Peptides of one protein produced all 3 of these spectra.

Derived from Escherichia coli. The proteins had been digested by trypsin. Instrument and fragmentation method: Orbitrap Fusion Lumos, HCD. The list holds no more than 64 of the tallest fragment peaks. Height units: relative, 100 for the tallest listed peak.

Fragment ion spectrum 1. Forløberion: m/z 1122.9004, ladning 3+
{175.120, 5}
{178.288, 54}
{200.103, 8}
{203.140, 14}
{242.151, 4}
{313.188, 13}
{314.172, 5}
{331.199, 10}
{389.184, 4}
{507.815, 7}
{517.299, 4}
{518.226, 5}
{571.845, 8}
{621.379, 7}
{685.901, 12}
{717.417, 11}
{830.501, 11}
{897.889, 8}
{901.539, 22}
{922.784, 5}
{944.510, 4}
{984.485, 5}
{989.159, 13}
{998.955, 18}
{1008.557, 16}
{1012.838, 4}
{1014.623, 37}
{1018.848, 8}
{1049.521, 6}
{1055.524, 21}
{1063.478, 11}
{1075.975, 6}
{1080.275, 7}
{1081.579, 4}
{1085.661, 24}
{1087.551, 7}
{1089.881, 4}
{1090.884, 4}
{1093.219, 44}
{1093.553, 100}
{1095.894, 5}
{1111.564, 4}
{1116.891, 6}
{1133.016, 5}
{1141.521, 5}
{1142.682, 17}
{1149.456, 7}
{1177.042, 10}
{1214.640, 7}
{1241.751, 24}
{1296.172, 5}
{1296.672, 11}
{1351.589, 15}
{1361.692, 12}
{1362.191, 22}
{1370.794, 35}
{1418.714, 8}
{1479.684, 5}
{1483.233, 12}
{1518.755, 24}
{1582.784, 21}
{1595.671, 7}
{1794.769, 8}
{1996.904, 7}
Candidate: KTSSLSILAIAGVEPYQEKPGEEYMNEAQLA
Certainty: 99%
Annotated peaks: b10+ (1014.62), b14+ (1370.79), b28++ (1518.76), b11+ (1085.66), b13+ (1241.75), b9+ (901.54), b25++ isotope (1362.19), b29++ (1582.78), y17++ (998.96), b12+ (1142.68), b19++ (1008.56), y12+ (1351.59), y2+ (203.14), y3-H2O+ (313.19), b14++ (685.90), b25++ (1361.69), b27++ (1483.23), b8+ (830.50), b7+ (717.42), y18++ (1063.48), b24++ isotope (1296.67), y3+ (331.20), y21++ (1177.04), b26++ (1418.71), b12++ (571.85), internal AQ (200.10), b23++ (1214.64), b10++ (507.82), b13++ (621.38), y17+ (1996.90), p-H2O+++ (1116.89), b24++ (1296.17), y20-NH3++ (1133.02), y20++ (1141.52), y3-NH3+ (314.17), internal EPYQ (518.23), y13+ (1479.68), b5+ (517.30), internal PYQ (389.18), b18++ (944.51), internal QL (242.15)

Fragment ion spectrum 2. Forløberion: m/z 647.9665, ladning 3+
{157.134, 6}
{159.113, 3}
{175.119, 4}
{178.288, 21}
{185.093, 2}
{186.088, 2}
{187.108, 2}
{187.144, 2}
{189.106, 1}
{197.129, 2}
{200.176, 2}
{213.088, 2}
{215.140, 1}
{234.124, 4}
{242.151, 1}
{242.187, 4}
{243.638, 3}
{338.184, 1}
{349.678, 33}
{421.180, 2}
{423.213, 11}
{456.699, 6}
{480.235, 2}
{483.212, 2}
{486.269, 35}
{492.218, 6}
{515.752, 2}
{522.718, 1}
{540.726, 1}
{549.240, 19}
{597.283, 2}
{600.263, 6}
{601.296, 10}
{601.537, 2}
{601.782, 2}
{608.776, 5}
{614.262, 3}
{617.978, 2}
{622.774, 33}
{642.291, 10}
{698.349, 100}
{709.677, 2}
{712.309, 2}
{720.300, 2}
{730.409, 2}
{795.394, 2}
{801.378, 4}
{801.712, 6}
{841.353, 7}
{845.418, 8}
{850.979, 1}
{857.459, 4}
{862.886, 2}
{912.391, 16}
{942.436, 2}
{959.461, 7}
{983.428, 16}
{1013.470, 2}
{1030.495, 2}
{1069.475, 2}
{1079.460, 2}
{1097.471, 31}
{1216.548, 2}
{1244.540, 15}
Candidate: VTHMQDEAANFPDPVDR
Certainty: 99%
Annotated peaks: y6+ (698.35), y4+ (486.27), b11++ (622.77), y6++ (349.68), b10+ (1097.47), b10++ (549.24), b8+ (912.39), b9+ (983.43), b11+ (1244.54), y7++ (423.21), p-NH3+++ (642.29), y5+ (601.30), y7+ (845.42), y8+ (959.46), b7+ (841.35), b9++ (492.22), b8++ (456.70), y1+ (175.12), y4++ (243.64), b11-NH3++ (614.26), internal PD (213.09), a10+ (1069.48), b5+ (597.28), internal AN (186.09), b6+ (712.31), b7++ (421.18), internal PV (197.13), y9+ (1030.50), y9-NH3+ (1013.47), y8++ (480.24), y8-NH3+ (942.44), a11+ (1216.55), b10-H2O+ (1079.46), y9++ (515.75), b13-NH3++ (720.30), b9-H2O++ (483.21), internal PD-CO (185.09), b10-NH3++ (540.73), b3+ (338.18)

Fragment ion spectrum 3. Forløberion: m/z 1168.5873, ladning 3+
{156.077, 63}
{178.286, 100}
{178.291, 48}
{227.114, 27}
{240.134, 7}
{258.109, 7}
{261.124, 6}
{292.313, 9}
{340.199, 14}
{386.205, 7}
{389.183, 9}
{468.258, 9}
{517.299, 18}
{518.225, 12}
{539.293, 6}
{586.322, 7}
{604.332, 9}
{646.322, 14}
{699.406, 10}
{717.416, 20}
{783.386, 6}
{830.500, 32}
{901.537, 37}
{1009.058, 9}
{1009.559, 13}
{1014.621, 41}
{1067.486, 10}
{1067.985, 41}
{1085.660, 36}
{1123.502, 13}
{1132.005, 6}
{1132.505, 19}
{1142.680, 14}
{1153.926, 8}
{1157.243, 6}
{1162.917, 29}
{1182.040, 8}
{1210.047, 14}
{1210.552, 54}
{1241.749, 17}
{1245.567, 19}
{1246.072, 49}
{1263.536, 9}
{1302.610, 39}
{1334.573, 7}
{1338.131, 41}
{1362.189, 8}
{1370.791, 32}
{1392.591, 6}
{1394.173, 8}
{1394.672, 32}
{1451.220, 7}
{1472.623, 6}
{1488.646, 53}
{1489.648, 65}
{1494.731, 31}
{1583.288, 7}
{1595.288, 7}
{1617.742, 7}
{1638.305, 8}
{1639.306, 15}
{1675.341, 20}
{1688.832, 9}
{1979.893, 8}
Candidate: KTSSLSILAIAGVEPYQEKPGEEYMNEAQLAH
Certainty: 99%
Annotated peaks: y13+ isotope (1489.65), y1+ (156.08), y13+ (1488.65), y22++ isotope (1246.07), b10+ (1014.62), b9+ (901.54), b11+ (1085.66), b14+ (1370.79), b8+ (830.50), p-NH3+++ (1162.92), y2+ (227.11), b7+ (717.42), y22++ (1245.57), b5+ (517.30), b13+ (1241.75), b12+ (1142.68), internal PYQEK (646.32), y21++ (1210.05), y3+ (340.20), internal EPYQ (518.23), b7-H2O+ (699.41), y18++ (1067.49), b6+ (604.33), internal PYQ (389.18), y4+ (468.26), y25++ (1394.17), y11+ (1334.57), b6-H2O+ (586.32), b4-H2O+ (386.21), internal QE (258.11), internal PY (261.12), y5+ (539.29), y19++ (1132.01)

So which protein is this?
RNA polymerase-binding transcription factor DksA (dksA, P0ABS3).

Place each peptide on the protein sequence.
KTSSLSILAIAGVEPYQEKPGEEYMNEAQLA (8-38), KTSSLSILAIAGVEPYQEKPGEEYMNEAQLAH (8-39), VTHMQDEAANFPDPVDR (59-75).

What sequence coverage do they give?
49 out of 151 residues (32%).